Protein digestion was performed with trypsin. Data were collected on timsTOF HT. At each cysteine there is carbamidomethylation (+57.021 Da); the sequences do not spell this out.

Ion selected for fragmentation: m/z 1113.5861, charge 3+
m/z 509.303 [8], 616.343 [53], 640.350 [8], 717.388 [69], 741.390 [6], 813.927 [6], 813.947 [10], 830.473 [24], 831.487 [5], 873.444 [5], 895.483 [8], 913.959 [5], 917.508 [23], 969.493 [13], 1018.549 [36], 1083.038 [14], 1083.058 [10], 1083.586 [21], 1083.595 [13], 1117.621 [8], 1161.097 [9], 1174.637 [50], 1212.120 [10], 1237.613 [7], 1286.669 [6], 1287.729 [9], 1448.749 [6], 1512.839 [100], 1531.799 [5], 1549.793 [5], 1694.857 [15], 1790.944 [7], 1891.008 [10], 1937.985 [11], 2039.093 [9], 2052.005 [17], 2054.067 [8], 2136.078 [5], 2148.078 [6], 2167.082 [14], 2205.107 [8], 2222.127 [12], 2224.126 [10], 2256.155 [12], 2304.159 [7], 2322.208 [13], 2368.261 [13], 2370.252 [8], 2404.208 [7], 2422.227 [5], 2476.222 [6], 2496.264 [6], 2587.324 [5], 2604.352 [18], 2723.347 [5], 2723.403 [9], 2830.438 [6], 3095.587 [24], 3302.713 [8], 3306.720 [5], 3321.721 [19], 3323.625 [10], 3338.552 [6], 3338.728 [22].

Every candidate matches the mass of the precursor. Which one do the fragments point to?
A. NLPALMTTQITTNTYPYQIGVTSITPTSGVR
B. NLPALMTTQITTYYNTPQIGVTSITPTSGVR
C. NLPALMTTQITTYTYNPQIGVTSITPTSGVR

The answer is C, NLPALMTTQITTYTYNPQIGVTSITPTSGVR. The b and y ion matches total 19 for A, 22 for B and 25 for C.

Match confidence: near certain
Assignments:
  616.343 y6
  717.388 y7
  830.473 y8
  917.508 y9
  1018.549 y10
  1117.621 y11
  1174.637 y12
  1287.729 y13
  1512.839 y15
  813.947 y16²⁺
  895.483 y17²⁺
  1891.008 y18
  2054.067 y19
  2256.155 y21
  2830.438 y26
  509.303 b5
  640.350 b6
  741.390 b7
  1083.586 b10
  1448.749 b13
  1549.793 b14
  2052.005 b18
  2222.127 b20
  2422.227 b22
  2723.403 b25
  1531.799 b14-H2O
  1694.857 b15-H2O
  2148.078 b19-NH3
  2205.107 b20-NH3
  2304.159 b21-NH3
  2404.208 b22-H2O
  2604.352 b24-H2O
  3338.728 prec